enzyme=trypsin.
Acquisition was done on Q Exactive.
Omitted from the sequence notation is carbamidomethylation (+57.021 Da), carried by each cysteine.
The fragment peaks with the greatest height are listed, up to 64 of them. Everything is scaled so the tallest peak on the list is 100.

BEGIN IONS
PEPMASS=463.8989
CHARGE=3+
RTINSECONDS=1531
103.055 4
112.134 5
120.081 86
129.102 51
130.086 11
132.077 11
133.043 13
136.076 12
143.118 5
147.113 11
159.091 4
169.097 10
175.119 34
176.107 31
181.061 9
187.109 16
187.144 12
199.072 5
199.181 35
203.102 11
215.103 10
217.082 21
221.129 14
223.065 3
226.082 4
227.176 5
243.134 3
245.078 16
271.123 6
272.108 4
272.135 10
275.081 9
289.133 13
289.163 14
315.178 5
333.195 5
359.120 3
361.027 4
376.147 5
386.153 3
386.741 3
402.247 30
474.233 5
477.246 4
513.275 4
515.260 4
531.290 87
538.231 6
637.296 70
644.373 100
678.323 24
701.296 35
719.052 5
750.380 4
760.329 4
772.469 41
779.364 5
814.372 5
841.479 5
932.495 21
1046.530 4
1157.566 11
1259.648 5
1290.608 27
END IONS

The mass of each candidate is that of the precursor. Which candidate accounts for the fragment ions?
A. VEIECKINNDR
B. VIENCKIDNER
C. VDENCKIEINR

Final answer: C, VDENCKIEINR. How many b and y ions match? 2 for A, 2 for B and 10 for C.

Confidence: 99%
Assignments: 644.373 (y5); 531.290 (y4); 637.296 (y10-17^2+); 772.469 (y6); 175.119 (y1); 402.247 (y3); 1290.608 (y10); 217.082 (int(DE-28)); 932.495 (y7); 245.078 (int(DE)); 187.109 (a2); 289.163 (y2); 133.043 (C(cam) immonium); 289.133 (int(CK)); 1157.566 (y9-18); 215.103 (b2); 272.135 (y2-17); 275.081 (int(NC)); 513.275 (y4-18); 515.260 (y8-17^2+); 386.741 (y6^2+); 359.120 (int(DEN)); 243.134 (int(IE))